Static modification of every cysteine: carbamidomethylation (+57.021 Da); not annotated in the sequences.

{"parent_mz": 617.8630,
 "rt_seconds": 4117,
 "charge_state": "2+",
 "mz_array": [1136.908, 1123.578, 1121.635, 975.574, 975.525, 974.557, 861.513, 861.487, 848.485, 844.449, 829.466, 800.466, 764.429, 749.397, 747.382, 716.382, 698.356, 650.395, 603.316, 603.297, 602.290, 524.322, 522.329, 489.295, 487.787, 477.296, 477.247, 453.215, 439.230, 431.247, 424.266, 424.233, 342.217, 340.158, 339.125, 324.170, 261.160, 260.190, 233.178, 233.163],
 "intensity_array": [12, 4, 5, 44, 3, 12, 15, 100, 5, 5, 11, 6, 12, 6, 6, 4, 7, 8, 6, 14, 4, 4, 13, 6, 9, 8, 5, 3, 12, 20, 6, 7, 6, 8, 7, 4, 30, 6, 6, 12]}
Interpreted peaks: y4 at 522.329, y5 at 650.395, y6 at 764.429, y7 at 861.487, y7++ at 431.247, y8 at 974.557, y8++ at 487.787, y9 at 1121.635, b2 at 261.160, b8 at 975.525, y7-NH3 at 844.449, a2 at 233.163, internal PNQV at 439.230, internal PNQVY at 602.290
Assignment: IFLPNQVYIK (99%)
Elemental formula: C61H95N13O14
Mass error: -0.6 ppm
Intensity explained: 53%
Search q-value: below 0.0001
Species: Flavobacterium johnsoniae
Observed mass: 1233.711 Da
Order taken from the database: V7-Y8, I9-K10

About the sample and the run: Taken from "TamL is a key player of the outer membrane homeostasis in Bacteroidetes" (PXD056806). Organism of origin: Flavobacterium johnsoniae. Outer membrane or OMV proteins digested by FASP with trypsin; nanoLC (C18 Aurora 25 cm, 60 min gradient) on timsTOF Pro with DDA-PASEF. Sample details: medium: CYE medium. Digestion protease: trypsin. Run on timsTOF Pro.